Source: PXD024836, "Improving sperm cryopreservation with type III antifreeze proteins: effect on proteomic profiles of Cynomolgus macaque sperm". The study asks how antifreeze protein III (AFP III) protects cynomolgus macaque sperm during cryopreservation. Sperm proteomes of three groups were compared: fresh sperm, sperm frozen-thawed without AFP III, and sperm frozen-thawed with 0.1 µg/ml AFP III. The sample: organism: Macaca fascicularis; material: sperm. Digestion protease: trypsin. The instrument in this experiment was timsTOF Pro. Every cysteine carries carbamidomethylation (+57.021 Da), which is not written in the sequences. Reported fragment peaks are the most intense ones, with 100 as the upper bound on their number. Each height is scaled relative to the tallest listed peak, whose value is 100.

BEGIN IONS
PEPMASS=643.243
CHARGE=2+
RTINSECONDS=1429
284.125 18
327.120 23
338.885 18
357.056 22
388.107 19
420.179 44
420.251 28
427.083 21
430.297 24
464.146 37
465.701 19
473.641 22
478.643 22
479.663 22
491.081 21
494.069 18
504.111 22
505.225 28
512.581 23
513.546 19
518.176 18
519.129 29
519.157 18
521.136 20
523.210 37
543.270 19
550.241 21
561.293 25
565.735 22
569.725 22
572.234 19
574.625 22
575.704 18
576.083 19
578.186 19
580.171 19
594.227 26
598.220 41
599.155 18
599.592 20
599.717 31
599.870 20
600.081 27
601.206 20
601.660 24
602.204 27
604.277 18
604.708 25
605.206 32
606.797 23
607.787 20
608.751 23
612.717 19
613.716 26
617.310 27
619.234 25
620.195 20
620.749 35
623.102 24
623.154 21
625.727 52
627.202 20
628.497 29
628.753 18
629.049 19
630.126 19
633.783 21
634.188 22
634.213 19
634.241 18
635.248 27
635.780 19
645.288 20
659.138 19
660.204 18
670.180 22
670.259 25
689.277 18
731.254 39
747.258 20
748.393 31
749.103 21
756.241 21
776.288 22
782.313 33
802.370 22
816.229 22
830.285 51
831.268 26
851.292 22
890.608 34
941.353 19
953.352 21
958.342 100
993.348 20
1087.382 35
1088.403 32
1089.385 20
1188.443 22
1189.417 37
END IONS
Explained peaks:
m/z 670.259: y5
m/z 830.285: y6 +C
m/z 958.342: y7 +Q
m/z 1087.382: y8 +E
m/z 1188.443: y9 +T
m/z 731.254: b6
m/z 327.120: y5-NH3(2+)
m/z 598.220: b5-H2O
m/z 634.241: precursor-H2O(2+)
Putative peptide: PTEQCDCGYR
Confidence in the match: 90%
Calculated monoisotopic mass: 1284.4863 Da
Backbone bonds with an ion: 6 of 9
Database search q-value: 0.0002
Precursor neutral mass: 1284.471 Da
Cleavage: one end was not made by the enzyme